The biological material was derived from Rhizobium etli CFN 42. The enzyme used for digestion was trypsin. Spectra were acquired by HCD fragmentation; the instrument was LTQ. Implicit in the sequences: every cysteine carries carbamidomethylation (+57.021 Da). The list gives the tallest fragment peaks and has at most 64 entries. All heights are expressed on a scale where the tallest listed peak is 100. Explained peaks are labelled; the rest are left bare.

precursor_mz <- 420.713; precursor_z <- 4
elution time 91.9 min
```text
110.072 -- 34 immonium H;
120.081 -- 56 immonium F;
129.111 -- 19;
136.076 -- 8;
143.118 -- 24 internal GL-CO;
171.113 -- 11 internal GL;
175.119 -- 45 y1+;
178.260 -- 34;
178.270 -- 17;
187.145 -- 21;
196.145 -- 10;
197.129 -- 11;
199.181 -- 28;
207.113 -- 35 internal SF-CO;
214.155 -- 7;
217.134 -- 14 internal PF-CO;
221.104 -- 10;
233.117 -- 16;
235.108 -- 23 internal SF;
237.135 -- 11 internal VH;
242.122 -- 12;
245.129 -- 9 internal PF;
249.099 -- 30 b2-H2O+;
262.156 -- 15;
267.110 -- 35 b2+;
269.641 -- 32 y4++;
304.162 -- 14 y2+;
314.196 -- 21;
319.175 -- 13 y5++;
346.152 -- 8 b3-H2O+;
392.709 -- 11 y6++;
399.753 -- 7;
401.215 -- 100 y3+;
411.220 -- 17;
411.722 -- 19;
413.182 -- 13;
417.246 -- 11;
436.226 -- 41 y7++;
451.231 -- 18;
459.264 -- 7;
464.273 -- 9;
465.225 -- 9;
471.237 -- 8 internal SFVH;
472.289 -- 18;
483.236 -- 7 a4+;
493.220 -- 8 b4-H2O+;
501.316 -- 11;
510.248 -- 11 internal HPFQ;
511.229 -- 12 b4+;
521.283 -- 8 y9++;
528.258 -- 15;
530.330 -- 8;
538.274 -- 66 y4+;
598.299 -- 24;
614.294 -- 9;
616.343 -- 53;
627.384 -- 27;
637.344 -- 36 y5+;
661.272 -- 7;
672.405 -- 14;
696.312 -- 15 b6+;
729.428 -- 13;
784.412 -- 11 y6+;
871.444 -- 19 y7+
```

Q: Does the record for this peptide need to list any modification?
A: No reportable modification.

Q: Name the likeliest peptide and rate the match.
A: {"EHPFQGLSFVHPER": "99%"}